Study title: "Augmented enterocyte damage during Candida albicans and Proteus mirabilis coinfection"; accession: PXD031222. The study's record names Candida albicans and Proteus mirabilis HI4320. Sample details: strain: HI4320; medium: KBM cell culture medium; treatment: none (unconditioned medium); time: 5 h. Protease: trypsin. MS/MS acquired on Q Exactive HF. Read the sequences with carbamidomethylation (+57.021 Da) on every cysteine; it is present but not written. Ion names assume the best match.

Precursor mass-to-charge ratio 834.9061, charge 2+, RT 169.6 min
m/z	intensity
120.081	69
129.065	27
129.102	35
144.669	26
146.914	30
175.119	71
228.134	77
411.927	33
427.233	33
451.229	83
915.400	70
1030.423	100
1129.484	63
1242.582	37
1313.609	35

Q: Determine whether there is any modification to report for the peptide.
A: None.

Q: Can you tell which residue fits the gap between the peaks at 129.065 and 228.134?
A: The gap is 99.069, which matches valine (V), residue mass 99.068.

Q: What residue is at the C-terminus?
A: Arginine [R].

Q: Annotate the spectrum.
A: 175.12 (y1 +R), 451.23 (y3 +FE), 915.40 (y7), 1030.42 (y8 +D), 1129.48 (y9 +V), 1242.58 (y10 +L), 1313.61 (y11 +A), 129.07 (b2 +AG), 228.13 (b3 +V), 427.23 (b5 +QA), 120.08 (F immonium)

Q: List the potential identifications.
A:
* AGVQALVDFMADFER, probability 99%

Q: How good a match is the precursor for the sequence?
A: Error -0.1 ppm vs. calculated m/z 834.9061.

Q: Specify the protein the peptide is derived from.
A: Phosphoserine aminotransferase (serC, B4ET24, Proteus mirabilis), residues 345 to 359.

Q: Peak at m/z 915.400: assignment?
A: The identity of the m/z 915.400 peak is y7: the last 7 residues (FMADFER), charge 1+.